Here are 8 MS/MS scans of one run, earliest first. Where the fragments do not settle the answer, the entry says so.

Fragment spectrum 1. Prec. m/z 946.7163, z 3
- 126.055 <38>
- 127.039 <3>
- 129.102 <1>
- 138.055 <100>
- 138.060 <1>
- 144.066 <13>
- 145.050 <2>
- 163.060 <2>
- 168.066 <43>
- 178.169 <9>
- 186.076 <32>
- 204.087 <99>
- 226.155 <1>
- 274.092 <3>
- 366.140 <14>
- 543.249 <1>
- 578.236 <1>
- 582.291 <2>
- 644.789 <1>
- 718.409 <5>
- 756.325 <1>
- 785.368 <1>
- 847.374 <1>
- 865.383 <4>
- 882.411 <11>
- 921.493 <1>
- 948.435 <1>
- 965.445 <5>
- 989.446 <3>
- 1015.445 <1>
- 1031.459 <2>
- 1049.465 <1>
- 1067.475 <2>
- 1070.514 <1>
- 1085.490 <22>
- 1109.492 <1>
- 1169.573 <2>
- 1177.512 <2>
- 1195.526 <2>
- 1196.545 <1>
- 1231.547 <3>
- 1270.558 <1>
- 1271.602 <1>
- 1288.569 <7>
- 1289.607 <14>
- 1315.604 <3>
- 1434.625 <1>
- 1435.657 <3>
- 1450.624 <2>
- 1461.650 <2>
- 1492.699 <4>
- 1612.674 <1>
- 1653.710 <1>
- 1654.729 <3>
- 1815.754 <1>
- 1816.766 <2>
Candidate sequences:
1) HYNYTGK, glycosylated (about 1956 Da of glycan, composition uncertain) (fairly high, 90%)
Fragment assignments: 129.102 y1-H2O, 138.055 ox HexNAc fragment, 144.066 ox HexNAc fragment, 168.066 ox HexNAc-2H2O, 186.076 ox HexNAc-H2O, 204.087 ox HexNAc, 366.140 ox HexHexNAc, 543.249 Y1++, 578.236 b4, 582.291 y5, 644.789 Y2++, 882.411 Y0, 1085.490 Y1, 1231.547 Y1+Fuc, 1288.569 Y2, 1434.625 Y2+Fuc, 1450.624 Y3, 1612.674 Y4

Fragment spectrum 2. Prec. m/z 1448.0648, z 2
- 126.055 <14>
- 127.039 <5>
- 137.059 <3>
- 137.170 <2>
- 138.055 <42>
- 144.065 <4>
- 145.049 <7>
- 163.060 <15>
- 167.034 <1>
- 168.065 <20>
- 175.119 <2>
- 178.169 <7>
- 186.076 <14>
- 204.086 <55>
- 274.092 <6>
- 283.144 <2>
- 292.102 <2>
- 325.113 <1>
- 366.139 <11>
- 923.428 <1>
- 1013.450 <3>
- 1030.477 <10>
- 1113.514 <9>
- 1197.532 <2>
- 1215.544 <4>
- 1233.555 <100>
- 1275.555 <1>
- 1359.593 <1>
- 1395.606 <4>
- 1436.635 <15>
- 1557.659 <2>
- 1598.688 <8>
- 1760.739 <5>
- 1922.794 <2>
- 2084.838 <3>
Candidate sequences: not identified

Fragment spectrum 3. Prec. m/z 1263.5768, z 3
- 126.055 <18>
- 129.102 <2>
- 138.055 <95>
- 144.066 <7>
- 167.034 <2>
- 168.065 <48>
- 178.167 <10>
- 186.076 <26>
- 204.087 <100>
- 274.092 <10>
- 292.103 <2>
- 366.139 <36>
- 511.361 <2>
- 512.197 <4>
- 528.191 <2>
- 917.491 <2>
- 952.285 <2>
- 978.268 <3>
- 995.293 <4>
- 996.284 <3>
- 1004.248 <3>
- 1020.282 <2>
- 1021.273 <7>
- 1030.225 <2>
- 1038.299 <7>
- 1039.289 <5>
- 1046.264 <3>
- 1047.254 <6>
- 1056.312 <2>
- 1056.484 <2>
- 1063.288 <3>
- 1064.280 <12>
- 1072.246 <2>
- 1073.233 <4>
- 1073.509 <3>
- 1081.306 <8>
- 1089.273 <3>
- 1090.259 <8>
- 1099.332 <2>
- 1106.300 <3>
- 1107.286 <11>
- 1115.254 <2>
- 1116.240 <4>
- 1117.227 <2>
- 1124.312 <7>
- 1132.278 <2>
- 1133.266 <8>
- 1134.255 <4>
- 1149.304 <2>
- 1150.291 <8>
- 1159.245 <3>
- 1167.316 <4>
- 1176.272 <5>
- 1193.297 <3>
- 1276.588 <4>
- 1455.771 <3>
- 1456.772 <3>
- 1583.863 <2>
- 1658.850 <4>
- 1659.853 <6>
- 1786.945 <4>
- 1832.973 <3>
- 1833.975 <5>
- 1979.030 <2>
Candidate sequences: no reliable match

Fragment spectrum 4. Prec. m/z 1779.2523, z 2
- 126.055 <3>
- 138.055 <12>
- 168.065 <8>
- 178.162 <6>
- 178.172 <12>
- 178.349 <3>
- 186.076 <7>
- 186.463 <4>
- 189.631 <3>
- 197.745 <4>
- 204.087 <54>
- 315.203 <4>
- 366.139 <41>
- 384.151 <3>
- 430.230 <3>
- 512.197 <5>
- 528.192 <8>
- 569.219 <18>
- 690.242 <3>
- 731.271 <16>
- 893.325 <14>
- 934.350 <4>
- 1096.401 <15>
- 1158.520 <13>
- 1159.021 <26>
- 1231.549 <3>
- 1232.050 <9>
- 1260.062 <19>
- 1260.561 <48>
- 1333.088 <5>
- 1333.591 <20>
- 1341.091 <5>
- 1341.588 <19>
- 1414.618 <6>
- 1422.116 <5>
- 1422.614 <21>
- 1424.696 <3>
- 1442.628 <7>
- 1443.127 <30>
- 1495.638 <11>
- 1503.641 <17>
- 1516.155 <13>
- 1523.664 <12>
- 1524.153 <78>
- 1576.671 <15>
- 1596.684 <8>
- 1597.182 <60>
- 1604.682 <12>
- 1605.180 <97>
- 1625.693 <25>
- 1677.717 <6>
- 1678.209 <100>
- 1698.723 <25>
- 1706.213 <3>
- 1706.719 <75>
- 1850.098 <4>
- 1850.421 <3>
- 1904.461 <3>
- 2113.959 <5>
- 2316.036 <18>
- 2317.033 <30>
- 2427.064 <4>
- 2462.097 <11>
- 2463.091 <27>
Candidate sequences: unidentified

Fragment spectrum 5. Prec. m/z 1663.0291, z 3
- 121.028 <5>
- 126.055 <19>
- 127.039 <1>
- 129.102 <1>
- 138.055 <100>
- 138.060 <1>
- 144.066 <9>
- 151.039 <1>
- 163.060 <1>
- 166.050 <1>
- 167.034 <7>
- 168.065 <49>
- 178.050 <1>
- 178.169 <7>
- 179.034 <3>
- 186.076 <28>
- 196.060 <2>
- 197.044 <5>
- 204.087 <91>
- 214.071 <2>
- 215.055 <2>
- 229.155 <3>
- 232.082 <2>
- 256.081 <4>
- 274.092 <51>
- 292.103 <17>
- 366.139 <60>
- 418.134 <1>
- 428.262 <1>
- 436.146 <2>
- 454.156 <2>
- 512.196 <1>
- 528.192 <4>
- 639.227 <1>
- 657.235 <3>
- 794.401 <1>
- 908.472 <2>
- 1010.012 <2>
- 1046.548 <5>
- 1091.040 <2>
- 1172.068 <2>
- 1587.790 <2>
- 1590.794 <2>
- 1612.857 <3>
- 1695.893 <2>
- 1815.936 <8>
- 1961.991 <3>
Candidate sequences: unassigned

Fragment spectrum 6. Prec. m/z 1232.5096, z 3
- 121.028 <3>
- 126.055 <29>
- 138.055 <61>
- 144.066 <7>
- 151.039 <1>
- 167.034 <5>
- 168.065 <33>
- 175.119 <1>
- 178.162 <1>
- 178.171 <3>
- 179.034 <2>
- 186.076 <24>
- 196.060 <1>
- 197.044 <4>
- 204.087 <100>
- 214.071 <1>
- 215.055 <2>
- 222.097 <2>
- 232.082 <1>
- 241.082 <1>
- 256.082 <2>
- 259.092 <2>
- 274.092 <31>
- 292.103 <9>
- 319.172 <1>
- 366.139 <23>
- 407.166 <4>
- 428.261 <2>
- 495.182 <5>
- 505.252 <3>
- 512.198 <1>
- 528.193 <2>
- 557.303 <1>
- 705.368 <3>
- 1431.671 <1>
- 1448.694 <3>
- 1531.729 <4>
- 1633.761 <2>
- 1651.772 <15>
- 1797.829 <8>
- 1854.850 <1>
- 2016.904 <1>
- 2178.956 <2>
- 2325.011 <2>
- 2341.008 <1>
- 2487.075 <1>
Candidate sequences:
1) ETWNNVTVWGSR plus an N-glycan near 2247 Da; its composition is open (fairly high, 90%)
Fragment assignments: 138.055 ox HexNAc fragment, 144.066 ox HexNAc fragment, 168.065 ox HexNAc-2H2O, 175.119 y1, 186.076 ox HexNAc-H2O, 204.087 ox HexNAc, 274.092 ox NeuAc-H2O, 292.103 ox NeuAc, 319.172 y3, 366.139 ox HexHexNAc, 505.252 y4, 512.198 ox HexHexNAcFuc, 528.193 ox Hex2HexNAc, 705.368 y6, 1448.694 Y0, 1651.772 Y1, 1797.829 Y1+Fuc, 1854.850 Y2, 2016.904 Y3, 2178.956 Y4, 2341.008 Y5

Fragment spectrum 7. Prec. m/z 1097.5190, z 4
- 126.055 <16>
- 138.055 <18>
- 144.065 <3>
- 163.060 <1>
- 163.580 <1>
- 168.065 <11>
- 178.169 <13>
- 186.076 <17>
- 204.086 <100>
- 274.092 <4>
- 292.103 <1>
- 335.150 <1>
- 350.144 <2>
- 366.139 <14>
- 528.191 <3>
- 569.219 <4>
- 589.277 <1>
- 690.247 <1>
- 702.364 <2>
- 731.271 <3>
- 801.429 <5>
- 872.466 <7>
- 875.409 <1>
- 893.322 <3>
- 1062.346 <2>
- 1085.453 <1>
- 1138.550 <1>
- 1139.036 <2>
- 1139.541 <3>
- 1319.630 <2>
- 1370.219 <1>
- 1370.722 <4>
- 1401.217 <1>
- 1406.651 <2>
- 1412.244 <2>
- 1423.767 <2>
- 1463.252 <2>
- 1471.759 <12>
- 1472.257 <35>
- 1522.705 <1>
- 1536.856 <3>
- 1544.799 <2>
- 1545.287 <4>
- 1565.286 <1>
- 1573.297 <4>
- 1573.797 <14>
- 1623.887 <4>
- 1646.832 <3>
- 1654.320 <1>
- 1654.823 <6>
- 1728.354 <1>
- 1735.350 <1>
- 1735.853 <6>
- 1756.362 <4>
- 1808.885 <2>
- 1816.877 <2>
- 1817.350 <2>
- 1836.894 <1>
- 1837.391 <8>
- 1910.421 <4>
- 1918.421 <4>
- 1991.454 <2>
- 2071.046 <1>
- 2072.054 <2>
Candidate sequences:
1) AAPYWIVAPQNLVLSPGENGTLIC[+57.0215]R plus an N-glycan near 1648 Da; its composition is open (fairly high, 90%)
Fragment assignments: 138.055 ox HexNAc fragment, 144.065 ox HexNAc fragment, 168.065 ox HexNAc-2H2O, 186.076 ox HexNAc-H2O, 204.086 ox HexNAc, 335.150 y2, 366.139 ox HexHexNAc, 528.191 ox Hex2HexNAc, 589.277 b5, 702.364 b6, 801.429 b7, 872.466 b8, 1370.219 Y0++, 1370.722 Y0++ iso1, 1423.767 b13, 1471.759 Y1++, 1472.257 Y1++ iso1, 1536.856 b14, 1544.799 Y1+Fuc++, 1573.297 Y2++, 1573.797 Y2++ iso1, 1623.887 b15, 1654.320 Y3++, 1735.350 Y4++

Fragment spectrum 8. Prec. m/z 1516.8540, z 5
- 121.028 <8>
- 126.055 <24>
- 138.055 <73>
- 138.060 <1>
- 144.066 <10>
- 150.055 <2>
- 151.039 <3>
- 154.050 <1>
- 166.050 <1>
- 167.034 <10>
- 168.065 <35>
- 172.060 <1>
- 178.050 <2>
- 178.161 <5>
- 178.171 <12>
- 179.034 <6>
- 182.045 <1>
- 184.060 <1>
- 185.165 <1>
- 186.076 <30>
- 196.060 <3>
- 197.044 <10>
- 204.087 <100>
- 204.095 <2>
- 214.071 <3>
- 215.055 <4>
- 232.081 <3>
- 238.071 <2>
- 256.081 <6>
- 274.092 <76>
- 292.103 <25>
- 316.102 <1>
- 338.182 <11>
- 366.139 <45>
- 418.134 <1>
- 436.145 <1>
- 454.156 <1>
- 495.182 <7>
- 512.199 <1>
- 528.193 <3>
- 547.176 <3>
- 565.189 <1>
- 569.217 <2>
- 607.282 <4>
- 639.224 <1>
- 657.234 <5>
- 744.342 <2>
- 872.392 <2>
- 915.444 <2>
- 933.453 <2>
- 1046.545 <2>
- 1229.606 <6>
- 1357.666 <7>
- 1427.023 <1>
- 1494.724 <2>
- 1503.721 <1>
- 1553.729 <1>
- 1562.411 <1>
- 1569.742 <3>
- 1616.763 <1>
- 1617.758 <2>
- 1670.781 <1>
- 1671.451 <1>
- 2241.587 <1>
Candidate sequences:
1) LVEDLESFLKPYSVEEQKNLTSC[+57.0215]PDGAPFIQHGPDYR carrying about 3301 Da of N-glycan of unsettled composition (fairly high, 90%)
Fragment assignments: 138.055 ox HexNAc fragment, 144.066 ox HexNAc fragment, 168.065 ox HexNAc-2H2O, 185.165 a2, 186.076 ox HexNAc-H2O, 204.087 ox HexNAc, 274.092 ox NeuAc-H2O, 292.103 ox NeuAc, 338.182 y2, 366.139 ox HexHexNAc, 512.199 ox HexHexNAcFuc, 528.193 ox Hex2HexNAc, 607.282 y5, 657.234 ox HexHexNAcNeuAc, 744.342 y6, 872.392 y7, 915.444 b8-H2O, 933.453 b8, 1046.545 b9, 1229.606 y10, 1357.666 y12, 1427.023 Y0+++, 1494.724 Y1+++, 1562.411 Y2+++, 1569.742 y14, 2241.587 Y1++

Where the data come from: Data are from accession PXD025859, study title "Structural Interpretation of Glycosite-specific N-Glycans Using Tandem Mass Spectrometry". Sample details: organism: Mus musculus; material: brain; treatment: untreated; extract: C18 desalting, MAX then HILIC glycopeptide enrichment. Protein digestion was performed with trypsin. Spectra were acquired by HCD fragmentation; the instrument was Orbitrap Fusion Lumos.